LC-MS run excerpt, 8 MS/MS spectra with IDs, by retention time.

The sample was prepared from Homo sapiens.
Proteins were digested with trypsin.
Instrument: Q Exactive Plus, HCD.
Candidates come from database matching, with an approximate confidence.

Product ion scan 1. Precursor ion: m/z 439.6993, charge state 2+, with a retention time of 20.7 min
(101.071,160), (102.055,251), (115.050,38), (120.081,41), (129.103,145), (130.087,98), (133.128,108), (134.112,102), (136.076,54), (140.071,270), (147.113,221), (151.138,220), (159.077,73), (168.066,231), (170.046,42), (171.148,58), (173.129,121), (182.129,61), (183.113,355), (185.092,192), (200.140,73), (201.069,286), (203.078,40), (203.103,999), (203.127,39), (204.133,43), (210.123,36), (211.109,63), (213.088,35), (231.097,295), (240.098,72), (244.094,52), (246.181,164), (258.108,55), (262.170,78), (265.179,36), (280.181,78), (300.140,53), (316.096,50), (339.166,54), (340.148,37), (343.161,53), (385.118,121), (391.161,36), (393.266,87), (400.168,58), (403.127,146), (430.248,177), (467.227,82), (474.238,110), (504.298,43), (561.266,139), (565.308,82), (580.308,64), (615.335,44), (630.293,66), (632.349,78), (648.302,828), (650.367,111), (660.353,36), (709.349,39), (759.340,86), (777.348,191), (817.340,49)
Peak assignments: 102.055: imm. E; 129.103: y1-H2O; 130.087: y1-NH3; 147.113: y1; 203.103: a2; 213.088: b2-H2O; 231.097: b2; 246.181: y2; 385.118: int(SSC[+125.0477]-H2O); 403.127: int(SSC[+125.0477]); 474.238: y3; 561.266: y4; 630.293: y5-H2O; 648.302: y5; 759.340: y6-H2O; 777.348: y6
Call: TESSC[+125.0477]VK
Posterior probability: 90%
Precursor neutral mass: 877.384 Da

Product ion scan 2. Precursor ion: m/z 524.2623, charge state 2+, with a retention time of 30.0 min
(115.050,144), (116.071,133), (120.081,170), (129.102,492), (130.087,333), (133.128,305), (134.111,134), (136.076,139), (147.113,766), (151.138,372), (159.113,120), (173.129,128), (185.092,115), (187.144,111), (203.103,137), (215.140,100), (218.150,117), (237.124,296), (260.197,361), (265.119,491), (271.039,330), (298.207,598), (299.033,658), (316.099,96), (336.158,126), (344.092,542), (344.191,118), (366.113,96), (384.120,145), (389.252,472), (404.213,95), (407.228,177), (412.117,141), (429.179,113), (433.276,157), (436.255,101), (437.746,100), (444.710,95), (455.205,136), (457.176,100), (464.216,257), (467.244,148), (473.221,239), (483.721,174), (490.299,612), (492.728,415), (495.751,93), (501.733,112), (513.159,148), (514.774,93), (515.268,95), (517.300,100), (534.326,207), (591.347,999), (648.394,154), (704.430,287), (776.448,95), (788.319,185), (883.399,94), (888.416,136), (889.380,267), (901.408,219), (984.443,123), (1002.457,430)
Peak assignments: 129.102: y1-H2O; 130.087: y1-NH3; 147.113: y1; 316.099: a2; 344.092: b2; 389.252: y2; 429.179: a3; 457.176: b3; 490.299: y3; 591.347: y4; 704.430: y5; 883.399: b6-H2O; 901.408: b6
Call: C[+125.0477]DLTTK[+114.0429]K
Posterior probability: 90%
Precursor neutral mass: 1046.510 Da

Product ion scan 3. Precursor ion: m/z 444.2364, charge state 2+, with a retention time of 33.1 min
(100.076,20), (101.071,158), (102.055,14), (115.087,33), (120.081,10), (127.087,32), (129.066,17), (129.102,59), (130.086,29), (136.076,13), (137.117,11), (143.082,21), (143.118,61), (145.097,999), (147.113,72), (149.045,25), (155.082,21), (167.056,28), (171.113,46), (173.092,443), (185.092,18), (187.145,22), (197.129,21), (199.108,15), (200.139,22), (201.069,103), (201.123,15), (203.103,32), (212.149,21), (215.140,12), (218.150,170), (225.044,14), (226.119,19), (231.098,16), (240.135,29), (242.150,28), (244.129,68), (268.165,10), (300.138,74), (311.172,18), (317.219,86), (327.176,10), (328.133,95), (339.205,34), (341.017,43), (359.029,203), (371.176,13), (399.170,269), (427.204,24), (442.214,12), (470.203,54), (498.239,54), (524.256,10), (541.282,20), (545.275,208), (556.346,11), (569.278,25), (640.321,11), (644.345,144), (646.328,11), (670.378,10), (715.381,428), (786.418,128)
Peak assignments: 115.087: int(AA-CO); 129.102: y1-H2O; 130.086: y1-NH3; 143.082: int(AA); 143.118: int(AV-CO); 145.097: a2; 147.113: y1; 155.082: b2-H2O; 171.113: int(AV); 173.092: b2; 200.139: y2-H2O; 201.123: y2-NH3; 218.150: y2; 226.119: b3-H2O; 242.150: int(AAV); 244.129: b3; 300.138: int(VC[+125.0477]-CO); 317.219: y3; 328.133: int(VC[+125.0477]); 399.170: int(AVC[+125.0477]); 427.204: int(VC[+125.0477]V); 498.239: int(AVC[+125.0477]V); 545.275: y4; 644.345: y5; 715.381: y6; 786.418: y7
Call: TAAVC[+125.0477]VAK
Posterior probability: 90%
Precursor neutral mass: 886.458 Da

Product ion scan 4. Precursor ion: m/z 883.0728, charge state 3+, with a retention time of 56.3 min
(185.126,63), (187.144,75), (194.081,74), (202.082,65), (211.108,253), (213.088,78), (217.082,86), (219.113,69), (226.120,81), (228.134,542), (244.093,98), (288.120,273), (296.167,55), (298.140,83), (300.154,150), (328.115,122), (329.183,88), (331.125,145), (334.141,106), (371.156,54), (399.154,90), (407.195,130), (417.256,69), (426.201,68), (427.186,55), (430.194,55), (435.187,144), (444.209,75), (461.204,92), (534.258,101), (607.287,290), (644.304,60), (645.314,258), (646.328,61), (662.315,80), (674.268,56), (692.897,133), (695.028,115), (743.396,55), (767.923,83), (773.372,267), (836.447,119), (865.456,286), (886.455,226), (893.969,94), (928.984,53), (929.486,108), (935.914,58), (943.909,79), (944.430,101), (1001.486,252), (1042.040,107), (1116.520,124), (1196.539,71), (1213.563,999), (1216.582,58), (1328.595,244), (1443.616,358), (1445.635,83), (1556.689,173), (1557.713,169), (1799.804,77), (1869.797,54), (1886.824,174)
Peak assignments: 202.082: int(SN); 211.108: b2-NH3; 213.088: int(DP); 217.082: int(TD); 219.113: int(AF); 228.134: b2; 244.093: int(NE); 288.120: int(TDA); 328.115: int(DDP); 329.183: b3; 331.125: int(SNE); 334.141: int(DAF); 417.256: y2; 426.201: b4-H2O; 427.186: b4-NH3; 430.194: int(VSNE); 435.187: int(TDAF); 444.209: b4; 607.287: y8++; 644.304: b6-H2O; 645.314: y3; 662.315: b6; 773.372: y4; 886.455: y5; 943.909: y14++; 1001.486: y6; 1116.520: y7; 1196.539: y8-NH3; 1213.563: y8; 1328.595: y9; 1443.616: y10; 1556.689: y11; 1799.804: y13; 1869.797: y14-NH3; 1886.824: y14
Call: VQTDAFVSNELDDPDDLQC[+125.0477]K[+114.0429]R
Posterior probability: 90%
Precursor neutral mass: 2646.197 Da

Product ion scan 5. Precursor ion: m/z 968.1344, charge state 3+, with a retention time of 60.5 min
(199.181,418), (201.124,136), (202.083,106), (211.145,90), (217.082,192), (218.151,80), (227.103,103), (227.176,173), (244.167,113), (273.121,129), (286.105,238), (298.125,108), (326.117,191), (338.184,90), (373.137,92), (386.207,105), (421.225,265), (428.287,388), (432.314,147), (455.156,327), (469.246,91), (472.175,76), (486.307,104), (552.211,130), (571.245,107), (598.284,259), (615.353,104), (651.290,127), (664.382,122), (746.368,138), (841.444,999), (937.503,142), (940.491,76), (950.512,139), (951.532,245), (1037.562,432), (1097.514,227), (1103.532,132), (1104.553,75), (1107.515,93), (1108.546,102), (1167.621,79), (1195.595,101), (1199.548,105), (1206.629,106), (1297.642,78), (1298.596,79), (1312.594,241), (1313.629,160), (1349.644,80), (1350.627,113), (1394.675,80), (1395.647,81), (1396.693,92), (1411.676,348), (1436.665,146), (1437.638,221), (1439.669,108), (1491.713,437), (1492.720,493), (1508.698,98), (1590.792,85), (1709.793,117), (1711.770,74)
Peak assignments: 217.082: b2; 244.167: y2; 286.105: b3-H2O; 338.184: int(LSH); 373.137: b4-H2O; 421.225: y6++; 486.307: y3; 552.211: int(PC[+125.0477]EP); 598.284: int(PEEK[+114.0429]); 615.353: y4; 746.368: y11++; 841.444: y6; 940.491: y7; 1037.562: y8; 1312.594: b12; 1394.675: y10; 1411.676: b13; 1491.713: y11; 1492.720: y11 M+1; 1508.698: b14; 1590.792: y12
Call: DTSSEEVNLSHIVPC[+125.0477]EPVPEEK[+114.0429]PK
Posterior probability: 90%
Precursor neutral mass: 2901.381 Da

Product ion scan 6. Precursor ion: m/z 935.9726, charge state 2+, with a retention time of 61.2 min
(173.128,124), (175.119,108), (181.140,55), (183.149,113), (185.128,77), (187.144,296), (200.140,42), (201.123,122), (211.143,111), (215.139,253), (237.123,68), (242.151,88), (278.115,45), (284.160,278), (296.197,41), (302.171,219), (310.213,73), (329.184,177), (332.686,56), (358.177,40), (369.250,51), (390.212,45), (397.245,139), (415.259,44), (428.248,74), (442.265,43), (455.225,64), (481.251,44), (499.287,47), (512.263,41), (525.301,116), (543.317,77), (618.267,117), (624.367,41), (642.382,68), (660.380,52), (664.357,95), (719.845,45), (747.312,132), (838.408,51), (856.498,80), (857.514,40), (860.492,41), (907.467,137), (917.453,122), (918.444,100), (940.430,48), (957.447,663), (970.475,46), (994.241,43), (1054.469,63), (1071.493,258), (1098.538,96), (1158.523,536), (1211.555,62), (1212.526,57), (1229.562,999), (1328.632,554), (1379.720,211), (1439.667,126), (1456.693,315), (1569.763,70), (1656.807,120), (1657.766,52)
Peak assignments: 173.128: int(LS-CO); 175.119: y1; 183.149: int(PI-CO); 187.144: a2; 201.123: int(LS); 211.143: int(PI); 215.139: b2; 242.151: int(LQ); 284.160: b3-H2O; 302.171: b3; 329.184: int(SLQ); 390.212: y3; 397.245: b4-H2O; 415.259: b4; 442.265: int(LSLQ); 525.301: b5-H2O; 543.317: b5; 618.267: y4; 624.367: b6-H2O; 642.382: b6; 719.845: y12-H2O++; 747.312: y5; 940.430: y7-NH3; 957.447: y7; 1054.469: y8-NH3; 1071.493: y8; 1158.523: y9; 1211.555: y10-H2O; 1212.526: y10-NH3; 1229.562: y10; 1328.632: y11; 1439.667: y12-NH3; 1456.693: y12; 1569.763: y13; 1656.807: y14
Call: TLSLQVASNPIEC[+125.0477]SQR
Posterior probability: 90%
Precursor neutral mass: 1869.931 Da

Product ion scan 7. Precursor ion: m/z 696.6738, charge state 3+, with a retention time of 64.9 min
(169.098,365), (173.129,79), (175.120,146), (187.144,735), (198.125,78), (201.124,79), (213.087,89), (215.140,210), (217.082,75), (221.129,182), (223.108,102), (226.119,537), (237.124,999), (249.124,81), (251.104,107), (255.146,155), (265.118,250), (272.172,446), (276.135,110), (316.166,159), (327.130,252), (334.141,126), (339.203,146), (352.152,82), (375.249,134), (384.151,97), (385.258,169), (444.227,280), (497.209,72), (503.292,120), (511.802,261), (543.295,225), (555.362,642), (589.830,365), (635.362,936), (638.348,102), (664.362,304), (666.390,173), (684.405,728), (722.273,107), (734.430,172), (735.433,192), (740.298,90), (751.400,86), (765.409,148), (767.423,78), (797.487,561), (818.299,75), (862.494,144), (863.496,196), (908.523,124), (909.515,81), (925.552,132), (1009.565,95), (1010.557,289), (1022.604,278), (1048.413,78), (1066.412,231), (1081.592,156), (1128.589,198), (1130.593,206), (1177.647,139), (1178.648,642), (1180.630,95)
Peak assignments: 175.120: y1; 221.129: a2; 249.124: b2; 255.146: y2-NH3; 272.172: y2; 327.130: int(PGGD); 339.203: int(PQL); 385.258: y3; 497.209: b4; 503.292: y9-NH3++; 511.802: y9++; 555.362: y5; 638.348: int(PQLEGL); 666.390: y6-H2O; 684.405: y6; 722.273: b7-H2O; 740.298: b7; 797.487: y7; 908.523: y8-NH3; 925.552: y8; 1022.604: y9; 1048.413: b11-H2O; 1066.412: b11
Call: TFTM[+15.9949]EGGPGGDPQLEGLIPR
Posterior probability: 99%
Molecular formula: C90H142N24O31S
Error: +0.1 ppm
Precursor neutral mass: 2087.000 Da

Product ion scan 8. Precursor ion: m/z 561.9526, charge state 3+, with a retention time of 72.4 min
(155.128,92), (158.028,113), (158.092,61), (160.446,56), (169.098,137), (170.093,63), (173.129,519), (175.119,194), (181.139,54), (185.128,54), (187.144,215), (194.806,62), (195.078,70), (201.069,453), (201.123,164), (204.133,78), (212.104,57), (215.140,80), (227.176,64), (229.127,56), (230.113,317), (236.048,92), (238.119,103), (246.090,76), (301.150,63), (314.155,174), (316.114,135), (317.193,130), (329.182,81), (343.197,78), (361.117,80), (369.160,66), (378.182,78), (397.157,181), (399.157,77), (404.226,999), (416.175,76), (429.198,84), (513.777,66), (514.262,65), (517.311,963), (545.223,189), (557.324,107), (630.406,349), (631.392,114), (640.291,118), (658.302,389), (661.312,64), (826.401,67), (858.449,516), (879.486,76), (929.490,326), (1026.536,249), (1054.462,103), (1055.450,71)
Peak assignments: 158.092: y1-NH3; 169.098: int(PA); 173.129: int(LS-CO); 175.119: y1; 201.123: int(LS); 212.104: b2-H2O; 227.176: int(LL); 229.127: y2-NH3; 230.113: b2; 301.150: b3; 316.114: int(ADE); 317.193: y3; 343.197: int(LSAA); 397.157: int(PAC[+125.0477]); 399.157: b4-NH3; 404.226: y4; 416.175: b4; 429.198: int(ADEL); 513.777: y9++; 517.311: y5; 545.223: b5; 640.291: b6-H2O; 658.302: b6; 826.401: b8; 858.449: y7; 929.490: y8; 1026.536: y9; 1054.462: b9
Call: TQADELPAC[+125.0477]LLSAAR
Posterior probability: 90%
Precursor neutral mass: 1682.836 Da